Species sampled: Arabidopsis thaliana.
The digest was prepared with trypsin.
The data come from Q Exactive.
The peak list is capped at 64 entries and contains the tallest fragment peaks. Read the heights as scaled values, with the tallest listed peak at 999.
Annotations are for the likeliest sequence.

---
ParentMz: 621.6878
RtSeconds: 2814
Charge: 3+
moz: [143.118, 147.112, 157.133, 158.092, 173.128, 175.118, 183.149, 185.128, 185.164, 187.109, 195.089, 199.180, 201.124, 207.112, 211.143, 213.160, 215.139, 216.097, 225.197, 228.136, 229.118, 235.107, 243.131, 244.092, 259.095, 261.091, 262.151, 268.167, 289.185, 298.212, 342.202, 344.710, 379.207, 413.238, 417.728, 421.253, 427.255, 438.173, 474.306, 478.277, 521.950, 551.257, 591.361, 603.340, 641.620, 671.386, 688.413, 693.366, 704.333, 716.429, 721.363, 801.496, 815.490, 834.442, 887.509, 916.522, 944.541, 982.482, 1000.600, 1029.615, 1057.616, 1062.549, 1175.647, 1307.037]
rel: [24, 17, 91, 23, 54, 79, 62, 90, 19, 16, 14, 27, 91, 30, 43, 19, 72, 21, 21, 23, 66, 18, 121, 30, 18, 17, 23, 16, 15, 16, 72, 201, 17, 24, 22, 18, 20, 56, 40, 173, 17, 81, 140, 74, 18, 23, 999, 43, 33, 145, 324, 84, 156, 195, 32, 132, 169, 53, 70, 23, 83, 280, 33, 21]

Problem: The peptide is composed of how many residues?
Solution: It has 17 residues.

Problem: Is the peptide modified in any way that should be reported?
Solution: None to report.

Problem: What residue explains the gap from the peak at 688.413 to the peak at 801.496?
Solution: The interval measures 113.083 and matches leucine or isoleucine (L/I), residue mass 113.084.

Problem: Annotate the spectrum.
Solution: 175.118 -> y1 +R, 421.253 -> y3 +FV, 478.277 -> y4 +G, 591.361 -> y5 +L, 688.413 -> y6 +P, 344.710 -> y6^2, 801.496 -> y7 +I, 916.522 -> y8 +D, 1029.615 -> y9 +L, 244.092 -> b2 +NE, 438.173 -> b4 +GH, 551.257 -> b5 +L, 721.363 -> b7 +AV, 834.442 -> b8 +I, 417.728 -> b8^2, 1062.549 -> b10 +LD, 1175.647 -> b11 +I, 158.092 -> y1-NH3, 671.386 -> y6-NH3, 704.333 -> b7-NH3, 216.097 -> a2, 693.366 -> a7, 157.133 -> int(LA-CO), 183.149 -> int(IP-CO), 185.128 -> int(LA), 185.164 -> int(VI-CO), 195.089 -> int(GH), 201.124 -> int(LD-CO), 211.143 -> int(IP), 213.160 -> int(VI), 229.118 -> int(LD), 268.167 -> int(PLG), 342.202 -> int(ILD), 379.207 -> int(GHLA)

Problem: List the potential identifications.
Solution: NEGHLAVILDIPLGFVR (0.99)

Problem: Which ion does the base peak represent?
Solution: Identity of m/z 688.413: y6 - the last 6 residues (PLGFVR), charge 1+.

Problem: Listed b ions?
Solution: b2, b4, b5, b7, b8, b10 and b11.